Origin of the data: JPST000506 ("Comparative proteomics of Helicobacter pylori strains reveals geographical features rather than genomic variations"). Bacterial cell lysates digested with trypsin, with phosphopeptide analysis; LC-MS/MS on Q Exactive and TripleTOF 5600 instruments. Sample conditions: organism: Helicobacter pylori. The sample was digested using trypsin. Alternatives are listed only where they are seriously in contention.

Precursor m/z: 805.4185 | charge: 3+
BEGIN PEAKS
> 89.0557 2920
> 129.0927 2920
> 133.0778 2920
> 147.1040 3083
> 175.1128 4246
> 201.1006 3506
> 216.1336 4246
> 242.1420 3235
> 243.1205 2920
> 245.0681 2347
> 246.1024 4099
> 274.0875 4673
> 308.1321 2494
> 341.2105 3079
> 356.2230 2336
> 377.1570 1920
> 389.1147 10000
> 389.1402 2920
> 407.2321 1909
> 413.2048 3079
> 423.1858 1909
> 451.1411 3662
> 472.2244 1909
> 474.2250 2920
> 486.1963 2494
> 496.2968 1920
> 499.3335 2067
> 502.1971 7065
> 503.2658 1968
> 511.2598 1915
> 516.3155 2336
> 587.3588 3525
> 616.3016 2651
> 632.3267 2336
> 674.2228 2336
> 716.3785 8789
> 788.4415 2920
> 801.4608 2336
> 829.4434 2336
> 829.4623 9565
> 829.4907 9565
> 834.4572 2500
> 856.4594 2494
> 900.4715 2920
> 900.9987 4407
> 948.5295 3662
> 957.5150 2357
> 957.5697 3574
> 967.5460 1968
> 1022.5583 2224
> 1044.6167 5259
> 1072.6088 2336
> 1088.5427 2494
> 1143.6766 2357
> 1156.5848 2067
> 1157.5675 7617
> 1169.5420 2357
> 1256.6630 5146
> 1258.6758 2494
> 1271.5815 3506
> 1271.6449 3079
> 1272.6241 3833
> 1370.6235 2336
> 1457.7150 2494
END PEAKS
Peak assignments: y4 516.3155 | y5 587.3588 | y7 829.4907 | y8 957.5697 | y9 1044.6167 | y10 1143.6766 | y11 1258.6758 | y14++ 788.4415 | b10 1156.5848 | b11 1271.5815 | b13 1457.7150
Candidate sequences:
- SEDIIH[+57.0215]SFGIDVSKIEAVIER - 20%
- [+57.0215]-SEDIIHSFGIDVSKIEAVIER - 10%
Same sequence; the site is what is uncertain.
Neutral mass: 2413.234 Da